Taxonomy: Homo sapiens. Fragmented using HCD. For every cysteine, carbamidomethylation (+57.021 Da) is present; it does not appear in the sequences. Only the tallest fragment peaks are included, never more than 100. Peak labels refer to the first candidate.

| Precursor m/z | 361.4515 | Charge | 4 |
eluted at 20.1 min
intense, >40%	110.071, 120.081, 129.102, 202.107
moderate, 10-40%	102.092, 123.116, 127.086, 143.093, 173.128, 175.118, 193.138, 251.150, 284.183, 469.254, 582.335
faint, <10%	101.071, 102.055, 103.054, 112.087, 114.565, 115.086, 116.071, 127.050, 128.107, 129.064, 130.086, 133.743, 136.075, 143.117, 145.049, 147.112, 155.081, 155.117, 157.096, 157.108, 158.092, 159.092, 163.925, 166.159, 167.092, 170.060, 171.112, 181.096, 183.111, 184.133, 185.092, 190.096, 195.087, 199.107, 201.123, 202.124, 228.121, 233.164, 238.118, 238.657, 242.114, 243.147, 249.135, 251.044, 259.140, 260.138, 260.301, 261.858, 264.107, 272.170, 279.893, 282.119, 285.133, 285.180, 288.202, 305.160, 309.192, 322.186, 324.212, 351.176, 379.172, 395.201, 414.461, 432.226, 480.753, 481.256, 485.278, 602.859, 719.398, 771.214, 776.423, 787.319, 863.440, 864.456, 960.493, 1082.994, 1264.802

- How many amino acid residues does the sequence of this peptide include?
  The peptide is 13 residues long.

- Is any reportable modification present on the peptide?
  None to report.

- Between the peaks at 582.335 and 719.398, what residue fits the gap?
  The spacing comes out at 137.063. That corresponds to histidine (H), residue mass 137.059.

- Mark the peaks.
  immonium H at 110.071, immonium R-NH3 at 112.087, immonium F at 120.081, a2 at 127.086, b2 at 155.081, y1-H2O at 157.108, y1-NH3 at 158.092, y1 at 175.118, b3-H2O at 238.118, internal-PSG at 242.114, internal-SGH-H2O at 264.107, internal-SGH at 282.119, y2-NH3 at 305.160, y2 at 322.186, internal-PSGH at 379.172, internal-SGHL at 395.201, y7++ at 432.226, y3 at 469.254, y8++ at 480.753, y8++ iso1 at 481.256, y4 at 582.335, y5 at 719.398, y6 at 776.423, y7 at 863.440, y8 at 960.493

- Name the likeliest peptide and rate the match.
  1. GPTVKPSGHLFFR, 99%

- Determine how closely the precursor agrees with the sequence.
  The calculated value is m/z 361.4530, and the resulting error is -4.2 ppm.

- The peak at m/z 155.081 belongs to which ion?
  m/z 155.081 = b2; the first 2 residues (GP), charge 1+.

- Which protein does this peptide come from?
  BRO1 domain-containing protein BROX (BROX, Q5VW32), residues 298 to 310.

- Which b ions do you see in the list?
  b2.